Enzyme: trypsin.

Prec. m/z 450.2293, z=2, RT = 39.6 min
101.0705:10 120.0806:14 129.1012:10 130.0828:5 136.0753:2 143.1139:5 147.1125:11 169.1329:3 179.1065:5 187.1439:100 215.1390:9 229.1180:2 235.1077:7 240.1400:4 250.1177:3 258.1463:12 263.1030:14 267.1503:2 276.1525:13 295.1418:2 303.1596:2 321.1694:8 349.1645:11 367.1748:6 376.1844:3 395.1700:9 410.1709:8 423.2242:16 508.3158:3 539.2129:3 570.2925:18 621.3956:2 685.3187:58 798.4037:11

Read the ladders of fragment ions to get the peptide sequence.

The precursor at m/z 450.2293, charge 2+, has a neutral mass of 898.444 Da.

y series, C-terminal residue first, counted from water plus a proton (19.018):
y1 147.1125: +128.0947 = K
y2 276.1525: +129.0400 = E
y3 423.2242: +147.0717 = F
y4 570.2925: +147.0683 = F
y5 685.3187: +115.0262 = D
y6 798.4037: +113.0850 = L/I
Gap between the last y ion and the whole peptide (MH+): 101.05 = T

The match is the peptide TLDFFEK. Its calculated mass is 898.444 Da. Caveat: nothing in these steps tells L from I.

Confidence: high
Fragment annotation: [(120.0806, "immonium F"), (129.1012, "y1-H2O"), (147.1125, "y1"), (187.1439, "a2"), (215.1390, "b2"), (229.1180, "internal-LD"), (235.1077, "internal-DF-CO"), (258.1463, "y2-H2O"), (263.1030, "internal-DF"), (267.1503, "internal-FF-CO"), (276.1525, "y2"), (295.1418, "internal-FF"), (376.1844, "internal-LDF"), (410.1709, "internal-DFF"), (423.2242, "y3"), (539.2129, "internal-DFFE"), (570.2925, "y4"), (685.3187, "y5"), (798.4037, "y6")]